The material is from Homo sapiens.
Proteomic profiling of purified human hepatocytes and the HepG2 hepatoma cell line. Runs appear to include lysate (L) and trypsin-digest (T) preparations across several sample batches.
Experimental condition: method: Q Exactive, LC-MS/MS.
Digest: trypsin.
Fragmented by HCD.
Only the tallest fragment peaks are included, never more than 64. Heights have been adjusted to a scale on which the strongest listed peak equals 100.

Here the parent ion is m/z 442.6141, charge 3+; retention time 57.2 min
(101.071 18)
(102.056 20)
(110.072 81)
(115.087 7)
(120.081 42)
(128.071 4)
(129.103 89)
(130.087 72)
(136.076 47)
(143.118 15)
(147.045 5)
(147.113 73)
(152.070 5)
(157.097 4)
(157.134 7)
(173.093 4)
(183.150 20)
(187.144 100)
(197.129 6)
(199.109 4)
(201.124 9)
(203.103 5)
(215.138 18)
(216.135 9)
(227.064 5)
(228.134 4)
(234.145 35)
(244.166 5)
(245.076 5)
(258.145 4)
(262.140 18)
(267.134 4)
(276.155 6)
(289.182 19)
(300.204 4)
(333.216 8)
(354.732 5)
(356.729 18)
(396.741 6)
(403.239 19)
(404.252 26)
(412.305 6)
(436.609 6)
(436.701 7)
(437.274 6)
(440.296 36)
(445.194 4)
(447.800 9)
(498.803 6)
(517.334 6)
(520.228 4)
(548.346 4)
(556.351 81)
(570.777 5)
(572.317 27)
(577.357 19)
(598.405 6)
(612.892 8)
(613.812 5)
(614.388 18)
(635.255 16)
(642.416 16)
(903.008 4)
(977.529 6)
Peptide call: TLVRKNPLAVSK 99%
PTMs: none
Precursor error: +1.1 ppm
Protein: 2-Hydroxyacid oxidase 1 (HAO1, Q9UJM8)
Protein positions: 358-369
Peak labels: y1 = 147.113; y2 = 234.145; y3 = 333.216; y4 = 404.252; y5 = 517.334; y6 = 614.388; y10^2 = 556.351; y11^2 = 612.892; b2 = 215.138; b5 = 598.405; b6^2 = 356.729; y1-H2O = 129.103; y1-NH3 = 130.087; y2-H2O = 216.135; b2-H2O = 197.129; b7-NH3^2 = 396.741; a2 = 187.144; precursor-H2O^3 = 436.609; int AVS = 258.145